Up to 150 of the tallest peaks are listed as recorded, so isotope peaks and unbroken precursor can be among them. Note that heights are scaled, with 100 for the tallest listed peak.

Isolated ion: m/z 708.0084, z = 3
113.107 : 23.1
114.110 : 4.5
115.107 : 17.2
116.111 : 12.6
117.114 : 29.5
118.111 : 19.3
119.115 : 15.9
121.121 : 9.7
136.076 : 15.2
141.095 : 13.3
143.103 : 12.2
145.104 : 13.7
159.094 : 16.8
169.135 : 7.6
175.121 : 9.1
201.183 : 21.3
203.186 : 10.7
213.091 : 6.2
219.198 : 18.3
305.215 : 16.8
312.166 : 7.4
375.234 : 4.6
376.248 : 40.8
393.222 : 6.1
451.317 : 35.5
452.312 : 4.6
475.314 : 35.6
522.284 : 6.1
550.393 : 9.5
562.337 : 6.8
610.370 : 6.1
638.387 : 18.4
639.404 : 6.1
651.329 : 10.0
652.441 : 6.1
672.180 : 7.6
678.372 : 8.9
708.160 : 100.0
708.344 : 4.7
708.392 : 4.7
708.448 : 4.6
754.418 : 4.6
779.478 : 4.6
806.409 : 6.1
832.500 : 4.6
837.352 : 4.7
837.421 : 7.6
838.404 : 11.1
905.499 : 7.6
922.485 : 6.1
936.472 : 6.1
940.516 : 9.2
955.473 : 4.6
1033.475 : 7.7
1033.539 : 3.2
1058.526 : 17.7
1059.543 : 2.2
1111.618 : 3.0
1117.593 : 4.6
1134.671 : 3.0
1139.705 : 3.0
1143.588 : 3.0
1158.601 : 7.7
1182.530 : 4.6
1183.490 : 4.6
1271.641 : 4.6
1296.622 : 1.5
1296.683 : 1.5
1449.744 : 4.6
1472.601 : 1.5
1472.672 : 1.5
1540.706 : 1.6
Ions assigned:
ion	m/z
y1	175.121
y3	393.222
y5	651.329
y7	936.472
y8	1033.539
y9	1182.530
b1	376.248
b2	475.314
b3	638.387
b6	940.516
b6-H2O	922.485
imm Y	136.076
imm W	159.094
cleaved tag	305.215
reporter	113.107
reporter	114.110
reporter	115.107
reporter	116.111
reporter	117.114
reporter	118.111
reporter	119.115
reporter	121.121
Interpretation: [+304.2054]-AVYSTNC[+45.9877]PVWEEAFR (good)
Modified residues: an iTRAQ 8-plex tag on the N-terminus and methylthio (MMTS) blocking on C7
Molecular formula: C88[13C]7H140N23[15N]O27S2
Calculated mass: 2120.9966 Da
Mass error: +3.2 ppm
Explained intensity: 42%
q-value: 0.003
Source protein: Extended synaptotagmin-1 (ESYT1, Q9BSJ8)
Residues: 516-530
Species: Homo sapiens
Neutral mass: 2121.003 Da

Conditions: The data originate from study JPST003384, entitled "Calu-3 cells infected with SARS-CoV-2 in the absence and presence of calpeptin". Sample organism: Homo sapiens. Proteins were digested with trypsin. The spectra were recorded on TripleTOF 5600.